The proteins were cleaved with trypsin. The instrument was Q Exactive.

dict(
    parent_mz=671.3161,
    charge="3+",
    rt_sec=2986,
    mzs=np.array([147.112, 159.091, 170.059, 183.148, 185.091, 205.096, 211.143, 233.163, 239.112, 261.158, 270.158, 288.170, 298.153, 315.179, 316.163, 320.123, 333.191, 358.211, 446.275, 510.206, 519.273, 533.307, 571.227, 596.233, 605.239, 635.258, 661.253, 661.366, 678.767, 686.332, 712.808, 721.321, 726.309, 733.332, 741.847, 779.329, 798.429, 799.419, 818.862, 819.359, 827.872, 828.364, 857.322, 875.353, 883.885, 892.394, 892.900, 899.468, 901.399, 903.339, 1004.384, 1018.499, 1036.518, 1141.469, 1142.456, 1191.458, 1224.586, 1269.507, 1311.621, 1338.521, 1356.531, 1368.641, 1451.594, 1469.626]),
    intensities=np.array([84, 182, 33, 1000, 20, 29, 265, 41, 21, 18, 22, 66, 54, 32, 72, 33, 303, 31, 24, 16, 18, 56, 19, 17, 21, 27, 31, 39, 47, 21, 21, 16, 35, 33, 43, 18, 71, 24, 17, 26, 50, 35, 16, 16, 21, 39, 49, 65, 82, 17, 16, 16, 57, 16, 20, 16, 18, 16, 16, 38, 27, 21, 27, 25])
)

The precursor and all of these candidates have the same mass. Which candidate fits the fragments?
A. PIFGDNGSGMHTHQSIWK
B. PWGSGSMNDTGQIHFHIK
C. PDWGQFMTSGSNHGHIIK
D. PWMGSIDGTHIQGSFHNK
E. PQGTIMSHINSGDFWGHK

The answer is A, PIFGDNGSGMHTHQSIWK. Match counts for b and y ions: 16 for A, 1 for B, 1 for C, 2 for D and 1 for E.

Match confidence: high
Peaks accounted for: y1 = 147.112, imm. W = 159.091, a2 = 183.148, internal FG = 205.096, b2 = 211.143, internal IF-CO = 233.163, internal HT = 239.112, internal IF = 261.158, y2-H2O = 315.179, y2-NH3 = 316.163, internal FGD = 320.123, y2 = 333.191, b3 = 358.211, y3 = 446.275, y4 = 533.307, y5 = 661.366, y13-NH3^2 = 733.332, y13^2 = 741.847, y6 = 798.429, y15-H2O^2 = 818.862, y15-NH3^2 = 819.359, y15^2 = 827.872, y16-H2O^2 = 892.394, y16-NH3^2 = 892.900, y7 = 899.468, y16^2 = 901.399, y8 = 1036.518, y10 = 1224.586, y11 = 1311.621, y12 = 1368.641